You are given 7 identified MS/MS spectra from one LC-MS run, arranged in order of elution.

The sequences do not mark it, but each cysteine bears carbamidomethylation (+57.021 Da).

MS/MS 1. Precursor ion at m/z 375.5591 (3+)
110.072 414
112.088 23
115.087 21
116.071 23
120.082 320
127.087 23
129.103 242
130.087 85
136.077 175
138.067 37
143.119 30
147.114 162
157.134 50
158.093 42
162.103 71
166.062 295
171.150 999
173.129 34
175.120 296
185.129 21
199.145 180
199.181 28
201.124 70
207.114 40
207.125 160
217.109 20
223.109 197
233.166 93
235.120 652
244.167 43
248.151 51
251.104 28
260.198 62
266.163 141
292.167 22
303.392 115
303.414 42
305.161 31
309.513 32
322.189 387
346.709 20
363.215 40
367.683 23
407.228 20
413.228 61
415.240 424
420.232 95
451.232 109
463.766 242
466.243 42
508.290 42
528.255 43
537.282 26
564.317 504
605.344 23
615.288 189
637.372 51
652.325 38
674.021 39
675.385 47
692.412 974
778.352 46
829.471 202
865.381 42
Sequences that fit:
  VVPHKLEFR | 99%
Molecular formula: C53H85N15O12; Calculated monoisotopic mass: 1123.6502 Da; Matched intensity: 69%
Labelled peaks:
110.07	imm H
112.09	imm R-17
120.08	imm F
158.09	y1-17
171.15	a2
175.12	y1
199.15	b2
207.13	int. PH-28
235.12	int. PH
266.16	int. HK
305.16	y2-17
309.51	y7^3
322.19	y2
346.71	y5^2
363.22	int. PHK
415.24	y6^2
451.23	y3
463.77	y7^2
508.29	int. HKLE
564.32	y4
605.34	int. PHKLE
675.39	y5-17
692.41	y5
829.47	y6
Likely co-fragmented peptide: LFSYSDTHR (3+), giving y3 413.23, y4 528.26, y5 615.29, y6 778.35, y7 865.38

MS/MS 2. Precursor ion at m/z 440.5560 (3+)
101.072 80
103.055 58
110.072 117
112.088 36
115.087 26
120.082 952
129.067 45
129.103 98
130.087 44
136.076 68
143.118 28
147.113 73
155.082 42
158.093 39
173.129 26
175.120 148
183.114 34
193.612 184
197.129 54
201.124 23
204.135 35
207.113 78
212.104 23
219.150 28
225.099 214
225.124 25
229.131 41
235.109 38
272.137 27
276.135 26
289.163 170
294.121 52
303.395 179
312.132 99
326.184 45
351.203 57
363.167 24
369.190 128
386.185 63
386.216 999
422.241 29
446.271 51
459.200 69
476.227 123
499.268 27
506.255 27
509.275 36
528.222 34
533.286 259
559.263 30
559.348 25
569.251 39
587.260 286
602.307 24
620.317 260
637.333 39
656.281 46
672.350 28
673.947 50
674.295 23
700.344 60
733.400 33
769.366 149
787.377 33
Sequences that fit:
  SHSFQISFPGGR | 99%
Molecular formula: C59H86N18O17; Calculated monoisotopic mass: 1318.6418 Da; Matched intensity: 77%
Labelled peaks:
101.07	imm Q
110.07	imm H
112.09	imm R-17
120.08	imm F
155.08	int. PG
158.09	y1-17
173.13	int. IS-28
175.12	y1
183.11	int. IS-18
193.61	y4^2
201.12	int. IS
207.11	int. SF-28
212.10	int. PGG
225.10	b2
235.11	int. SF
272.14	y3-17
276.14	int. FQ
289.16	y3
294.12	b3-18
312.13	b3
363.17	int. SFQ
369.19	y4-17
386.22	y4
459.20	b4
533.29	y5
559.26	a5
569.25	b5-18
587.26	b5
602.31	y6-18
620.32	y6
672.35	a6
700.34	b6
733.40	y7
769.37	b7-18
787.38	b7
Likely co-fragmented peptide: FTHILAGASAFGK (3+), giving y1 147.11, y2 204.14, y3 351.20, b3 386.19, y4 422.24, b4 499.27, y5 509.28, y7 637.33

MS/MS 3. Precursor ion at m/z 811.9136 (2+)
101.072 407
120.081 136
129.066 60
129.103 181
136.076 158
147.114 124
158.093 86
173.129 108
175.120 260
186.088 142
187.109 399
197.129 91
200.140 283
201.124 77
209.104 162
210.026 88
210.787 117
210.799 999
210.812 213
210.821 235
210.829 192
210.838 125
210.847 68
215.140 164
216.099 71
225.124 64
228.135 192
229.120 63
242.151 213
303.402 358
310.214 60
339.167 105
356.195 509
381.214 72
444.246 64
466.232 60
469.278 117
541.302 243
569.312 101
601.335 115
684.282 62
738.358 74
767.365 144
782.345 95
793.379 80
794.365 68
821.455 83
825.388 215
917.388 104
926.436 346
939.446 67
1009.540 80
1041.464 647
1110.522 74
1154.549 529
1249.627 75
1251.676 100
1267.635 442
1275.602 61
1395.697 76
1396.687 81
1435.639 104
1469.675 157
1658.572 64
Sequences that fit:
  NLQLLDTSNSQAYR | 99%
Molecular formula: C68H111N21O25; Calculated monoisotopic mass: 1621.8060 Da; Matched intensity: 41%
Labelled peaks:
101.07	imm Q
136.08	imm Y
158.09	y1-17
175.12	y1
200.14	a2
228.14	b2
339.17	b3-17
356.20	b3
469.28	b4
738.36	y6
825.39	y7
926.44	y8
1041.46	y9
1154.55	y10
1249.63	y11-18
1267.64	y11
1395.70	y12

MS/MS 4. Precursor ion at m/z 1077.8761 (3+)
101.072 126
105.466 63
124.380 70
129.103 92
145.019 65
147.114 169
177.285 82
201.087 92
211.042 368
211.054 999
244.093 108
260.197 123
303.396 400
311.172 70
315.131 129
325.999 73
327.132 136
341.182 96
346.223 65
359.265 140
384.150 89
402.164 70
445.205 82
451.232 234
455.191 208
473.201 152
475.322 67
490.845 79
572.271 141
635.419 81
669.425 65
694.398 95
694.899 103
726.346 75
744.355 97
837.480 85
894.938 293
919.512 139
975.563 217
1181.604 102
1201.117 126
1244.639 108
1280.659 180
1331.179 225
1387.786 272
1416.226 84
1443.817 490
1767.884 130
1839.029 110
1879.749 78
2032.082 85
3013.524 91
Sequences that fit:
  ADQSAVTASSGSGTSSPPAGQPPLKDSDYIVLK | 90%
Molecular formula: C138H223N37O52; Calculated monoisotopic mass: 3230.5943 Da; Matched intensity: 37%
Labelled peaks:
101.07	imm Q
129.10	y1-18
147.11	y1
260.20	y2
315.13	b3
359.27	y3
384.15	b4-18
402.16	b4
445.21	a5
451.23	int. PPAGQ
455.19	b5-18
473.20	b5
572.27	b6
635.42	y5
694.40	y12^2
694.90	y12^2 iso1
726.35	b8-18
744.36	b8
837.48	y7
919.51	y17^2
1201.12	y24^2
1244.64	y25^2
1387.79	y12

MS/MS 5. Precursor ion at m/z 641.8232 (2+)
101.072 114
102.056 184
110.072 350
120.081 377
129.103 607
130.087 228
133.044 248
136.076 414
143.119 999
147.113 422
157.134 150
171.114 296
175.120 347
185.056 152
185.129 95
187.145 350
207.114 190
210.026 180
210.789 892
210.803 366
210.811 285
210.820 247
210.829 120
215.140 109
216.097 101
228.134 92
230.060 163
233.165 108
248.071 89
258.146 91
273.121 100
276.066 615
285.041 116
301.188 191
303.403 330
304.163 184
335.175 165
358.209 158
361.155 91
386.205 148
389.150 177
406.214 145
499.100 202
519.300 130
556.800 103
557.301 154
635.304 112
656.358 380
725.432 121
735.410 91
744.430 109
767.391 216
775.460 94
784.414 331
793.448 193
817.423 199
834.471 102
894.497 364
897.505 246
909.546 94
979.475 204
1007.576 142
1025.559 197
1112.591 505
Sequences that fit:
  CDITYEQLIK | 90%
Molecular formula: C56H91N13O19S; Calculated monoisotopic mass: 1281.6275 Da; Matched intensity: 26%
Labelled peaks:
101.07	imm Q
102.06	imm E
129.10	y1-18
130.09	y1-17
133.04	a1
136.08	imm Y
147.11	y1
248.07	a2
276.07	b2
361.16	a3
389.15	b3
793.45	y6
894.50	y7
1007.58	y8

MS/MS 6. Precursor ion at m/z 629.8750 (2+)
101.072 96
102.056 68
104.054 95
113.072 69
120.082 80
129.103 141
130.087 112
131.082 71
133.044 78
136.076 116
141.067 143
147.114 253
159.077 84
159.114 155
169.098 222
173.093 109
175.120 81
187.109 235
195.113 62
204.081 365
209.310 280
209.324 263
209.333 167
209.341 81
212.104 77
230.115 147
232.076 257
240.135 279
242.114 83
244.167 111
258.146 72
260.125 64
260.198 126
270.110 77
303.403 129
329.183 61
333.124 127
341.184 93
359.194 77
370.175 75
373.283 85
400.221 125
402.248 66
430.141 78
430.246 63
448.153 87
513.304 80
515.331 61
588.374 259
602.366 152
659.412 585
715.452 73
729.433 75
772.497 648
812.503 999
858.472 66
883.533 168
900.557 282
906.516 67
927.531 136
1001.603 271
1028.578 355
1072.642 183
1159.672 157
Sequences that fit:
  VSATQLASQLIK | 99%
Molecular formula: C55H99N15O18; Calculated monoisotopic mass: 1257.7293 Da; Matched intensity: 53%
Labelled peaks:
101.07	imm Q
129.10	y1-18
130.09	y1-17
131.08	int. SA-28
141.07	int. SA-18
147.11	y1
159.08	int. SA
159.11	a2
169.10	b2-18
173.09	int. AT
187.11	b2
212.10	int. TQ-18
230.12	int. TQ
240.14	b3-18
242.11	int. SAT-18
258.15	b3
260.13	int. SAT
260.20	y2
329.18	int. SQL
341.18	b4-18
359.19	b4
373.28	y3
400.22	int. QLAS
588.37	y5
659.41	y6
772.50	y7
883.53	y8-17
900.56	y8
1001.60	y9
1072.64	y10
1159.67	y11
Likely co-fragmented peptide: CATDPLSLLNR (2+), giving y1 175.12, b2 232.08, b3 333.12, y3 402.25, b4 448.15, y4 515.33, y5 602.37, y6 715.45, y7 812.50, y8 927.53, y9 1028.58

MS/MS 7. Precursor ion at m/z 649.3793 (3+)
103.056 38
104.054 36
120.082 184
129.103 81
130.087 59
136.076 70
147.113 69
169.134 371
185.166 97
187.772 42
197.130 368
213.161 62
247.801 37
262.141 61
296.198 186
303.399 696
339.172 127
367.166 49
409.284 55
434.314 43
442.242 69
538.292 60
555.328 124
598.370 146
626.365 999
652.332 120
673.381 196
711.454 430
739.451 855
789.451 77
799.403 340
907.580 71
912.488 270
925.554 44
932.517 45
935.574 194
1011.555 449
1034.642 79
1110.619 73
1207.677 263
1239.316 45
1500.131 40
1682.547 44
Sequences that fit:
  RGEVIAIPVVIFNYLDK | 99%
Molecular formula: C92H148N22O24; Calculated monoisotopic mass: 1945.1037 Da; Matched intensity: 80%
Labelled peaks:
120.08	imm F
129.10	y1-18
130.09	y1-17
136.08	imm Y
147.11	y1
169.13	int. PV-28
185.17	int. VI-28
197.13	int. PV
213.16	int. VI
262.14	y2
296.20	int. PVV
409.28	int. IPVV
442.24	b4
538.29	y4
555.33	b5
598.37	a6
626.37	b6
652.33	y5
711.45	a7
739.45	b7
799.40	y6
907.58	a9
912.49	y7
935.57	b9
1011.56	y8
1034.64	b10
1110.62	y9
1207.68	y10

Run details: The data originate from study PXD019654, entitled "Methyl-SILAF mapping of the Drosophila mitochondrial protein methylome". Sample origin: Drosophila melanogaster. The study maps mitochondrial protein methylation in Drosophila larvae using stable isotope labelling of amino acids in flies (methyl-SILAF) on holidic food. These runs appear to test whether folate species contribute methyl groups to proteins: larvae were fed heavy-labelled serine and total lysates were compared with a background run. Digested with trypsin. Fragmentation type: HCD.